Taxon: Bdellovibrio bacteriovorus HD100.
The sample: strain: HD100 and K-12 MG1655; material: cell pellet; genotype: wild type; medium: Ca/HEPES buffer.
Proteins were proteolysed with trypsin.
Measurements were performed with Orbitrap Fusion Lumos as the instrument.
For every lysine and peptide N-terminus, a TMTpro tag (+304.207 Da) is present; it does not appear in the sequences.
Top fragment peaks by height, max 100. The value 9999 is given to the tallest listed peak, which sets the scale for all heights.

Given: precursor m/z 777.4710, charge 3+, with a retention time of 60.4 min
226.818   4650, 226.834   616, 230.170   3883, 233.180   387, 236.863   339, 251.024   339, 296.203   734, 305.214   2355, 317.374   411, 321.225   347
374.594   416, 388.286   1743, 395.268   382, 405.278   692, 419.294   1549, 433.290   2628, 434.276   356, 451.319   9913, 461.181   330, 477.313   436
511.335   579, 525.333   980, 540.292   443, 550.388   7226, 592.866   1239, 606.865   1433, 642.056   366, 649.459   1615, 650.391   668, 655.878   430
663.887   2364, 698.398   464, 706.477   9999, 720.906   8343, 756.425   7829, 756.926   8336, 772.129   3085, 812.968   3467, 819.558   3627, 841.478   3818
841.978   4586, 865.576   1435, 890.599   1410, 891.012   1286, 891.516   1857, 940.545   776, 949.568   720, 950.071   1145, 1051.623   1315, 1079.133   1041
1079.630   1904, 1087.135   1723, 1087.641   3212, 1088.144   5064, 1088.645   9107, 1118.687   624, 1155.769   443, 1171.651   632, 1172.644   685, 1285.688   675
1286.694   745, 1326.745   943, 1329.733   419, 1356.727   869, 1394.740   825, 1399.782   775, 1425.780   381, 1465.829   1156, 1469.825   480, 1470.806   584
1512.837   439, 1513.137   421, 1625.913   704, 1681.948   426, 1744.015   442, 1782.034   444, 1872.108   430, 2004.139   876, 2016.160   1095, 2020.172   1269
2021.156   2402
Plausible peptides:
1. QKPSYNNALGVVK, probability 0.99
Chemical formula: C87[13C]21H179N21[15N]6O28
Mass error: -1.2 ppm
Intensity explained: 58%
Bond coverage: 11 of 12
Organism: Bdellovibrio bacteriovorus
Peak identities:
451.319 → y1 +K
550.388 → y2 +V
649.459 → y3 +V
706.477 → y4 +G
819.558 → y5 +L
890.599 → y6 +A
1118.687 → y8 +NN
1465.829 → y11 +PSY
949.568 → y12(2+) +K
865.576 → b2 +QK
433.290 → b2(2+)
525.333 → b4(2+) +PS
606.865 → b5(2+) +Y
663.887 → b6(2+) +N
720.906 → b7(2+) +N
756.425 → b8(2+) +A
812.968 → b9(2+) +L
1681.948 → b10 +G
841.478 → b10(2+)
891.012 → b11(2+) +V
940.545 → b12(2+) +V
405.278 → a1
305.214 → tag ion
756.926 → b8(2+)+i
841.978 → b10(2+)+i
891.516 → b11(2+)+i
950.071 → y12(2+)+i